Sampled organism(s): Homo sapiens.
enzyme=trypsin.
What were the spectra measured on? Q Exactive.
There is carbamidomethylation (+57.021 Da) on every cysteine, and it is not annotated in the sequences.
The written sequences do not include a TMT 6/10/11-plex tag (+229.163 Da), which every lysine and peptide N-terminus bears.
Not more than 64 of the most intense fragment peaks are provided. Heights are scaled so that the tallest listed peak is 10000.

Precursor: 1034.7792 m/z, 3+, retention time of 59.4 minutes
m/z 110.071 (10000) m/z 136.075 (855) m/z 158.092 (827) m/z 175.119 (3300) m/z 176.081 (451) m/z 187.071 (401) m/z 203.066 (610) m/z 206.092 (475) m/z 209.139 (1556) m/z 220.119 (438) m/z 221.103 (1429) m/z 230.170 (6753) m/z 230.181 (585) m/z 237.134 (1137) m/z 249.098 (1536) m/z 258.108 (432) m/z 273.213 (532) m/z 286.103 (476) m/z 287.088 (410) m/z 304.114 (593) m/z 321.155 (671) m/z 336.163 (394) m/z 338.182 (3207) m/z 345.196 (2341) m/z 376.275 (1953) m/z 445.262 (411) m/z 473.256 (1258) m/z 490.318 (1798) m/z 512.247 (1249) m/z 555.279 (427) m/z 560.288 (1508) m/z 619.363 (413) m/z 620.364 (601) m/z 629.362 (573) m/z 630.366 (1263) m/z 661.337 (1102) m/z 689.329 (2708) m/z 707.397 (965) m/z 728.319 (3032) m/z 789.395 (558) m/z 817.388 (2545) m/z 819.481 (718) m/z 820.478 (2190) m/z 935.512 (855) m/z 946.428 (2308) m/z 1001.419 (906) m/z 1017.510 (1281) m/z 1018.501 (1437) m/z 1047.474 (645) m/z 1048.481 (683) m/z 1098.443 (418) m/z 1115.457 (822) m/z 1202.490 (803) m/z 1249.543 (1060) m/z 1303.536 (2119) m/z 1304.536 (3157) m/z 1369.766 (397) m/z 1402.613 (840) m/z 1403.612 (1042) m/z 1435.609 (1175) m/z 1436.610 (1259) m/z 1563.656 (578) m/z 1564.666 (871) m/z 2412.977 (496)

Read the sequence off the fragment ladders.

Precursor: m/z 1034.7792; charge: 3+; neutral mass: 3101.316 Da.

y ladder as read from the C-terminus, with water plus a proton (19.018) as the base:
y1 175.119: +156.101 = R
y2 338.182: +163.063 = Y
y4 512.247: +174.065 = maybe S + S
y6 728.319: +216.072 = a mass that would fit D + T, or E + S
y ion 1001.419: +273.100 = a mass that would fit C(+57.02) + L/I, or S + W
y ion 1115.457: +114.038 = N
y ion 1202.490: +87.033 = S
y ion 1303.536: +101.046 = T
y ion 1402.613: +99.077 = V
From the end of the y ladder to the whole peptide (MH+): 1699.71 = a stretch that the mass alone does not identify

For the b series, read from the N-terminus and start from a proton (1.007):
b1 345.196: +344.189 = D with the terminal +229.16
b2 473.256: +128.060 = Q
b3 560.288: +87.032 = S
b4 689.329: +129.041 = E
b5 817.388: +128.059 = Q
b6 946.428: +129.040 = E
b7 1047.474: +101.046 = T
b9 1249.543: +202.069 = a mass that would fit A + M, or D + S
b ion 1435.609: +186.066 = a mass that would fit W, or A + D, or E + G
b ion 1563.656: +128.047 = Q

Between the cleavages of b 1563.656 and y 1402.613, by the precursor mass: 137.06 = H

That gives DQSEQET<gap 202.069><gap 186.066>QHVTSN<gap 273.100><gap 216.072><gap 174.065>YR; these steps do not settle the rest.

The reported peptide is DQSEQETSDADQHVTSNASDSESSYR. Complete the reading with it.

SD accounts for the 202.069 gap (calc. 202.059).
AD accounts for the 186.066 gap (calc. 186.064).
ASD accounts for the 273.100 gap (calc. 273.096).
SE accounts for the 216.072 gap (calc. 216.075).
SS accounts for the 174.065 gap (calc. 174.064).
The whole peptide comes to 3101.313 Da, against 3101.316 measured.

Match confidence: 0.99
Fragment ions: 175.119: y1 | 338.182: y2 | 512.247: y4 | 728.319: y6 | 1001.419: y9 | 1115.457: y10 | 1202.490: y11 | 1303.536: y12 | 1402.613: y13 | 345.196: b1 | 473.256: b2 | 560.288: b3 | 689.329: b4 | 817.388: b5 | 946.428: b6 | 1047.474: b7 | 1249.543: b9 | 1435.609: b11 | 1563.656: b12 | 158.092: y1-NH3 | 321.155: y2-NH3 | 1098.443: y10-NH3 | 445.262: a2 | 661.337: a4 | 789.395: a5 | 187.071: int(DA) | 203.066: int(SD) | 209.139: int(HV-CO) | 237.134: int(HV) | 258.108: int(EQ) | 286.103: int(TSD-H2O) | 304.114: int(TSD) | 110.071: immonium H | 136.075: immonium Y | 230.170: tag ion | 1048.481: b7 isotope | 1304.536: y12 isotope | 1403.612: y13 isotope | 1436.610: b11 isotope | 1564.666: b12 isotope